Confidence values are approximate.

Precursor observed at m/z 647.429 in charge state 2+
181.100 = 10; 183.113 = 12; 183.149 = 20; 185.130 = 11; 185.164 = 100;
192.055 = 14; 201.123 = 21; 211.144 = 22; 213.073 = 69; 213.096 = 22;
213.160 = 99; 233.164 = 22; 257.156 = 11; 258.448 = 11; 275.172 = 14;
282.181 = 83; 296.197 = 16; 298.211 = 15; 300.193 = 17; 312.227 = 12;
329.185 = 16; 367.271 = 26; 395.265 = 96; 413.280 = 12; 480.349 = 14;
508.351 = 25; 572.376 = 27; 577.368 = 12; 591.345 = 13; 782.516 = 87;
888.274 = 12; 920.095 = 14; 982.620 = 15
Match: VLVTVPLALLQK - high
Calculated mass: 1292.8432 Da
Matched intensity: 71%
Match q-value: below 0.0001
Protein's organism: Homo sapiens
Order not fixed by the main ion series: V1-L2, P6-L7, A8-L10, Q11-K12
Peak assignments: {"internal-VT-18": 183.113, "internal-PL-28": 183.149, "internal-LA": 185.130, "a2": 185.164, "internal-VT": 201.123, "internal-PL": 211.144, "b2": 213.160, "y2": 275.172, "internal-PLA": 282.181, "internal-LAL": 298.211, "internal-VTV": 300.193, "b3": 312.227, "b4-18": 395.265, "b4": 413.280, "internal-PLALL": 508.351, "y5": 572.376, "y7": 782.516, "y9": 982.620}

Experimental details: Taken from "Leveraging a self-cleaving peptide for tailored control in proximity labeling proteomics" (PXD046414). The sample is from Homo sapiens. Dox induction 24 h, 50 µM biotin 1 h; RIPA lysis, streptavidin Sepharose pull-down, on-bead trypsin digest; nanoLC on Aurora C18 column, Q Exactive HF, DDA top-12. Sample conditions: material: cells; extract: streptavidin pull-down of biotinylated proteins. Protease used: trypsin. Measurements were performed with Q Exactive HF as the instrument. Fragments with a clear isotope pattern were recalculated as singly charged ions.